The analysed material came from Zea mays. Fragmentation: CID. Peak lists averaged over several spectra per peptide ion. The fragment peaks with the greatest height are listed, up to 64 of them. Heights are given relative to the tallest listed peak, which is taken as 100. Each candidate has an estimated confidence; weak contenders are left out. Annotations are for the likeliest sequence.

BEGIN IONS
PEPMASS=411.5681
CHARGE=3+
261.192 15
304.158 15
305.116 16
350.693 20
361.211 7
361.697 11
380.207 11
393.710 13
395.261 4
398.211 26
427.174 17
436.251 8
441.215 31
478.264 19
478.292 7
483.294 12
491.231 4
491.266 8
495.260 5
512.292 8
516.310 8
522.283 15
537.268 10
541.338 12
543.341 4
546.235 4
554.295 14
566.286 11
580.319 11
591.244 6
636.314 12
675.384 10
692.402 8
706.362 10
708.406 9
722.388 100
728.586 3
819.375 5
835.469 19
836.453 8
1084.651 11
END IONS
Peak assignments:
* 304.158 = y2
* 361.697 = y6^2
* 380.207 = b3-H2O
* 395.261 = int(LPAI)
* 398.211 = b3
* 441.215 = y3
* 537.268 = y4-NH3
* 554.295 = y4
* 722.388 = y6
* 835.469 = y7
First choice: FLHLPAIHER
Probability: 99%
Elemental formula: C58H89N17O13 | Calculated monoisotopic mass: 1231.6826 Da | Share of listed intensity explained: 44% | Bond coverage: 5 of 9